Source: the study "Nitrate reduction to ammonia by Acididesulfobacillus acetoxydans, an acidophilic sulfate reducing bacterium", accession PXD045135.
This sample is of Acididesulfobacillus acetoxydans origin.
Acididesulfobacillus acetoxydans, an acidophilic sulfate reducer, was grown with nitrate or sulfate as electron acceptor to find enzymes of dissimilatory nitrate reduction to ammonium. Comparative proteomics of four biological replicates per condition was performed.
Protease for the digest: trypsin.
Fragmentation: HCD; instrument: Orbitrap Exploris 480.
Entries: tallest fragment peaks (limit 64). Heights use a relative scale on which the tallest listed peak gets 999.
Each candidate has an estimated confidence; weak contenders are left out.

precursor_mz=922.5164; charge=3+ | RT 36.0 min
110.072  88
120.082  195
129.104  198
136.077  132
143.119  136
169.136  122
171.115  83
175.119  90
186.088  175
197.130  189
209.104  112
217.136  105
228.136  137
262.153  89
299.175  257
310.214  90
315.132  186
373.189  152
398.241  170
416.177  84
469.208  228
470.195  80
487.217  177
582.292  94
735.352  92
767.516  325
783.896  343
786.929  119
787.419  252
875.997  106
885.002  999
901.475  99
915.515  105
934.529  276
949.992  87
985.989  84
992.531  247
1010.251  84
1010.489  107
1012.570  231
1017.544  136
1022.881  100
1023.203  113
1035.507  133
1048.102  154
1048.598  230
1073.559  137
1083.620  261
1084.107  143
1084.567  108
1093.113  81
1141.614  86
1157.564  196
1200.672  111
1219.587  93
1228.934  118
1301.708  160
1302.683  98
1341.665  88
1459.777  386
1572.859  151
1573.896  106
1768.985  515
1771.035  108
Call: NAETAIAAGVVPVIGTTGLDEAEIGKIR
Probability correct: 0.99
Modifications: none
Precursor error: +10.9 ppm
Cleavages seen: 15 of 27
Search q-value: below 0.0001
Source protein: 4-hydroxy-tetrahydrodipicolinate reductase (dapB, A0A8S0Y3X2)
Protein positions: 86-113
Measured neutral mass: 2764.527 Da
Stretches of unproven order: N1-A2, G9-V10, P12-V13, G15-T16, G18-D20, E21-I27
Peak identities:
  143.119 int IG-CO
  169.136 int VP-CO
  171.115 int IG
  175.119 y1
  186.088 b2
  197.130 int VP
  228.136 int AGV
  299.175 int AAGV
  310.214 int PVI
  315.132 b3
  416.177 b4
  469.208 b5-H2O
  470.195 b5-NH3
  487.217 b5
  582.292 b6-H2O
  786.929 y15 2+
  875.997 y17-H2O 2+
  885.002 y17 2+
  915.515 y8
  934.529 y18 2+
  1012.570 y20 2+
  1048.102 y21 2+
  1048.598 y21 2+ iso1
  1083.620 y22 2+
  1200.672 y11
  1301.708 y12
  1459.777 y14
  1572.859 y15
  1768.985 y17